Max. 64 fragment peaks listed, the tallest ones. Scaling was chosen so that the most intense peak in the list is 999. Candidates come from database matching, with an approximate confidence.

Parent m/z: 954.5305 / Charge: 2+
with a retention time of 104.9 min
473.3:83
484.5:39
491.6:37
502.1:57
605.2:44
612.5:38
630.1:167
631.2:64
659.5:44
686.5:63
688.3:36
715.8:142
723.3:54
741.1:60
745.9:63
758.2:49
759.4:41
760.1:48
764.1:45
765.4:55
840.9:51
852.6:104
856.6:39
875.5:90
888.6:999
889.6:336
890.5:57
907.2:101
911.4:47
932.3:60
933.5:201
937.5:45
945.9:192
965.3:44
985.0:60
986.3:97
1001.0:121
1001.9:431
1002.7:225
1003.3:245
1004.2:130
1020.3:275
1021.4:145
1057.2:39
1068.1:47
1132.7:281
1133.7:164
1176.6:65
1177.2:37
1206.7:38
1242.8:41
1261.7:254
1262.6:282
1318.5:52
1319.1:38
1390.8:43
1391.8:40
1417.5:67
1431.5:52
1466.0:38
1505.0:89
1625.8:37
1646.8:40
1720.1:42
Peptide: FGAQNEEMLPSILVLLK[Label:13C(6)], probability 0.90
Molecular formula: C81[13C]6H144N20O25S | Calculated mass: 1907.0534 Da | Precursor error: -3.6 ppm | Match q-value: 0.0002 | Protein: Coatomer subunit gamma-1 (Copg1, Q9QZE5) | Location: 498-514 | Taxon: Mus musculus | Neutral mass: 1907.046 Da | Order not fixed by the main ion series: F1-G2, A3-Q4, P10-K17
Annotation:
b6-NH3	630.1
b6-NH3 isotope	631.2
y6-H2O	686.5
b7-H2O	758.2
y15²⁺	852.6
y8	888.6
y8 isotope	889.6
b8	907.2
y9	1001.9
b9-NH3	1003.3
b9-NH3 isotope	1004.2
b9	1020.3
b9 isotope	1021.4
y10	1132.7
y10 isotope	1133.7
a11	1176.6
y11	1261.7
y12	1390.8
y12 isotope	1391.8
y13	1505.0
b15-NH3	1625.8

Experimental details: Taxon: Mus musculus. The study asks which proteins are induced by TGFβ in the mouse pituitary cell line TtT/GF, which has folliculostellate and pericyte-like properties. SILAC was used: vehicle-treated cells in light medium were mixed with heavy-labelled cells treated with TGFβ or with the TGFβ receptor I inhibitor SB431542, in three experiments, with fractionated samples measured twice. TtT/GF cells SILAC-labelled (light Arg/Lys vs 13C6 Arg/Lys); vehicle (light) mixed with TGFβ or SB431542 (heavy) samples; proteins fractionated into about 24 fractions; LC-MS/MS on LTQ Orbitrap. Sample details: strain: TtT/GF; material: cultured cells; silac mix: vehicle (light) and TGFβ (heavy); fraction: fraction 4. Protein digestion was performed with trypsin. Mass spectrometer: LTQ Orbitrap. Fragment m/z values are accurate only to about 0.5.